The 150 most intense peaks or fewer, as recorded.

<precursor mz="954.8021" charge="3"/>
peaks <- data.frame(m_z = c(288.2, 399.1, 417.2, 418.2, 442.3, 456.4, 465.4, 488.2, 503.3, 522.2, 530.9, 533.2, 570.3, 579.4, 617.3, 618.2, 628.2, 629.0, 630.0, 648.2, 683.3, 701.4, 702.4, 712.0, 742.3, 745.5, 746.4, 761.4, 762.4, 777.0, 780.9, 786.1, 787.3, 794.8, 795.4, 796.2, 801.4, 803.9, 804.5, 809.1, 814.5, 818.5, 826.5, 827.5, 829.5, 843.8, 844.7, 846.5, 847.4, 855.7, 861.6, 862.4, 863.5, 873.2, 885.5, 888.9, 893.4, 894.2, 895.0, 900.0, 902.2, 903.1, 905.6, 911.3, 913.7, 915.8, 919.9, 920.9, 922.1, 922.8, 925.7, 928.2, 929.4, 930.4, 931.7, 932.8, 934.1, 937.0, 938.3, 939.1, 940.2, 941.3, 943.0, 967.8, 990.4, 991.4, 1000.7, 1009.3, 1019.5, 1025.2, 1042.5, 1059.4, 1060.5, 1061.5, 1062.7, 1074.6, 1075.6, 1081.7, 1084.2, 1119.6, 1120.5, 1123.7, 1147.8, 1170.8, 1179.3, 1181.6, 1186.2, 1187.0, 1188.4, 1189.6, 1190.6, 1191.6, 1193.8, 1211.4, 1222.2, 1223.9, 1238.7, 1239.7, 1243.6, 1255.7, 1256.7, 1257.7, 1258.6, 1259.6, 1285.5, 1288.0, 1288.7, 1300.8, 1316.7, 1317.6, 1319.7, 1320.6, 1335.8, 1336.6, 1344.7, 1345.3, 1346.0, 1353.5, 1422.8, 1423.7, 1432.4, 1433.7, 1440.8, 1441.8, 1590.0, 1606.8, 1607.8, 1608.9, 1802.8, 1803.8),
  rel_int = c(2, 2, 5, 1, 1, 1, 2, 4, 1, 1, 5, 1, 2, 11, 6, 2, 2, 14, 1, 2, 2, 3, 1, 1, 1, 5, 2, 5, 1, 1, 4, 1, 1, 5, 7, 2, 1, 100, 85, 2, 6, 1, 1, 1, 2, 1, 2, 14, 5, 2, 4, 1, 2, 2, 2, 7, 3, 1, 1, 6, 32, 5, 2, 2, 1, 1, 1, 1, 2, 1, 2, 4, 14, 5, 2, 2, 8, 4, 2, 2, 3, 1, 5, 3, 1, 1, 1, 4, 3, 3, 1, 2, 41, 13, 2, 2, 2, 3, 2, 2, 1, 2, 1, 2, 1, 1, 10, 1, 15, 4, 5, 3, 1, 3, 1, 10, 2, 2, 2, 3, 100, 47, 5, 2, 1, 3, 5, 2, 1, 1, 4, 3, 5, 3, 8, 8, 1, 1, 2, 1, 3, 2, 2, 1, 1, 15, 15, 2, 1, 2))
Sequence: (tmt)-ESGPTLDMPVPSSFNDITQEAELR - 99%
PTMs: a TMT 6/10/11-plex tag on the N-terminus; Theoretical neutral mass: 2861.3956 Da; Share of listed intensity explained: 59%; Source protein: Beta-glucuronidase (Gusb, P06760)
Annotation:
417.2	y_3
488.2	y_4
617.3	y_5
745.5	y_6
846.5	y_7
1074.6	y_9
1606.8	y_14
803.9	y_14²⁺
902.2	y_16²⁺
1025.2	y_18²⁺
1081.7	y_19²⁺
701.4	b_5
814.5	b_6
929.4	b_7
1060.5	b_8
579.4	b_9²⁺
1256.7	b_10
629.0	b_10²⁺
1223.9	b_21²⁺
1288.0	b_22²⁺
1344.7	b_23²⁺
794.8	y_14-H2O²⁺
1188.4	y_10 or b_20²⁺
418.2	y_3+i
618.2	y_5+i
702.4	b_5+i
746.4	y_6+i
847.4	y_7+i
930.4	b_7+i
1061.5	b_8+i
1075.6	y_9+i
1257.7	b_10+i
1607.8	y_14+i

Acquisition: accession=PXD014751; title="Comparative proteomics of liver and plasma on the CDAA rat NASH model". Organism(s): Rattus norvegicus. The sample: strain: Han Wistar (RjHan:WI); time: 12 weeks on diet; diet: CDAA and CSAA animals mixed in one TMT plex. The peptides come from proteins digested with trypsin. Which instrument and fragmentation? Orbitrap Fusion Lumos and CID. Low-resolution MS/MS; allow 0.5 m/z on fragment masses.